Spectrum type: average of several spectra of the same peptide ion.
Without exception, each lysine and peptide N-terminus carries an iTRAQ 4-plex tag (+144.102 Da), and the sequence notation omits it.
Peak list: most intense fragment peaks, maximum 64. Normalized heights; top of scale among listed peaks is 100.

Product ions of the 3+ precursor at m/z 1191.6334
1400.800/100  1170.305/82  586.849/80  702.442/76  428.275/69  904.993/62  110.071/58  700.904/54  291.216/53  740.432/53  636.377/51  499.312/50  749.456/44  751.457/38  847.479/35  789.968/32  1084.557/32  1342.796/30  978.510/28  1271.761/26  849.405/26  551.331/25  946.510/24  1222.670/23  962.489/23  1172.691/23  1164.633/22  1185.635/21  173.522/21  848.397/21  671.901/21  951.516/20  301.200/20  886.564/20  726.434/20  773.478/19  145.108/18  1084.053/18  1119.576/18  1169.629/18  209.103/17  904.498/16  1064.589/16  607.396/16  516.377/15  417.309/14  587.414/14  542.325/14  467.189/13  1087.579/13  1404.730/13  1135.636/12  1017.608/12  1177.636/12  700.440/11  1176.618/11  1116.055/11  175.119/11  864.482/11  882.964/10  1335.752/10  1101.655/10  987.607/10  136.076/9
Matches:
- KVADALTNAVAHVDDM(ox)PNALSALSDLHAHK [0.99]
PTMs: oxidation on M16
Formula: C146[13C]9H254N43[15N]3O48S
Calculated mass: 3571.8782 Da
Share of listed intensity explained: 70%
Fragment matches: 291.216 = y1 +K | 428.275 = y2 +H | 499.312 = y3 +A | 636.377 = y4 +H | 749.456 = y5 +L | 864.482 = y6 +D | 951.516 = y7 +S | 1135.636 = y9 +AL | 1222.670 = y10 +S | 1335.752 = y11 +L | 882.964 = y15 2+ | 1116.055 = y19 2+ | 417.309 = b1 +K | 516.377 = b2 +V | 587.414 = b3 +A | 702.442 = b4 +D | 773.478 = b5 +A | 886.564 = b6 +L | 987.607 = b7 +T | 1101.655 = b8 +N | 551.331 = b8 2+ | 1172.691 = b9 +A | 586.849 = b9 2+ | 1271.761 = b10 +V | 1342.796 = b11 +A | 671.901 = b11 2+ | 740.432 = b12 2+ +H | 789.968 = b13 2+ +V | 847.479 = b14 2+ +D | 904.993 = b15 2+ +D | 978.510 = b16 2+ +M(ox) | 1084.053 = b18 2+ +PN | 1119.576 = b19 2+ +A | 542.325 = b8-H2O 2+ | 1170.305 = precursor-CH4SO 3+ | 1185.635 = precursor-H2O 3+ | 209.103 = internal-AH | 467.189 = internal-HVDD | 110.071 = imm H | 145.108 = cleaved tag | 1084.557 = b18 2+ iso1

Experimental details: The sample was obtained from Plasmodium falciparum. The technique used to fragment the peptides was HCD.